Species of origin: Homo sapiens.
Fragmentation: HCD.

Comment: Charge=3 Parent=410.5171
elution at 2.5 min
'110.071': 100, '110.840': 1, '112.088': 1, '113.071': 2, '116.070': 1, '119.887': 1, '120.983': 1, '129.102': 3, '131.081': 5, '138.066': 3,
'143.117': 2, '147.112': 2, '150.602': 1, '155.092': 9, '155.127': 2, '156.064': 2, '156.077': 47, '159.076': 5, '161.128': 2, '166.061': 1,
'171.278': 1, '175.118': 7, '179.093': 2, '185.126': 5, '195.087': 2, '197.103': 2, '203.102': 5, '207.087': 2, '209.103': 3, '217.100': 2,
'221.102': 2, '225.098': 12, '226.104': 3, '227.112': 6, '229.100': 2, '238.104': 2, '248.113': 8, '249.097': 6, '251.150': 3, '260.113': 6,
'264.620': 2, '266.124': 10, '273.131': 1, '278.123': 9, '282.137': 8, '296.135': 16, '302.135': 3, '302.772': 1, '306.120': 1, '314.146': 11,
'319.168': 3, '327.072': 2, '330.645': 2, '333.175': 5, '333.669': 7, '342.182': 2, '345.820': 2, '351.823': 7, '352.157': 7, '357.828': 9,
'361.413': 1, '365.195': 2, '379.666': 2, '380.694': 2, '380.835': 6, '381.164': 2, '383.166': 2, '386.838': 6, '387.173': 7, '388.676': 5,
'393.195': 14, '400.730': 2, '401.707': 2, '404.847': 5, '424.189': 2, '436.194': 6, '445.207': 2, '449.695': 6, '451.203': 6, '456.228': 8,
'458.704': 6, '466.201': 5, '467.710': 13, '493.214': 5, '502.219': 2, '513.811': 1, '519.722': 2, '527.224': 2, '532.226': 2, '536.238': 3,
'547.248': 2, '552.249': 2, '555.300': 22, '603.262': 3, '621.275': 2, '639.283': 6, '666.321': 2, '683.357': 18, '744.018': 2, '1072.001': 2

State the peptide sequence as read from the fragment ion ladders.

Precursor m/z 410.5171, charge 3+, neutral mass 1228.529 Da.

The y-ion series, read from the C-terminus, with a start of 19.018 (water plus a proton):
y1 156.077: +137.059 = H
y2 227.112: +71.035 = A
y3 314.146: +87.034 = S
y4 451.203: +137.057 = H
y5 552.249: +101.046 = T
y6 639.283: +87.034 = S
From the final y ion to the whole peptide (MH+): 590.25 = a gap that this step does not resolve

The b ions, taken from the N-terminus, build up from a proton (1.007):
b2 159.076: +158.069 = a mass that would fit A + S, or G + T
b3 296.135: +137.059 = H
b4 383.166: +87.031 = S

Given the precursor mass, the b ion at 383.166 and the y ion at 639.283 break bonds that are 208.10 apart: a mass that would fit A + H

What the steps support is {158.069}HS{208.10}STHSAH; they leave the rest open.

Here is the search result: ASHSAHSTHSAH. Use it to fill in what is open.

The gap of 158.069 is AS, calculated 158.069.
The gap of 208.10 is AH, calculated 208.096.
Its calculated mass is 1228.533 Da, and the precursor gives 1228.529.

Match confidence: 99%
Annotated peaks:
immonium H 110.071
a2 131.081
y1-H2O 138.066
y1 156.077
b2 159.076
int(SH-CO) 197.103
int(SH-H2O) 207.087
y2-H2O 209.103
y4-H2O^2 217.100
int(SH) 225.098
y4^2 226.104
y2 227.112
b3-H2O 278.123
b3 296.135
y3 314.146
b7-H2O^2 330.645
y10^3 357.828
y7-H2O^2 379.666
b8-H2O^2 381.164
b4 383.166
y11^3 386.838
y11^3 13C 387.173
y7^2 388.676
precursor-NH3^3 404.847
y8^2 424.189
b5-H2O 436.194
b9-H2O^2 449.695
y4 451.203
b9^2 458.704
y9^2 467.710
b10-H2O^2 493.214
b10^2 502.219
y10^2 536.238
y5 552.249
y6-H2O 621.275
y6 639.283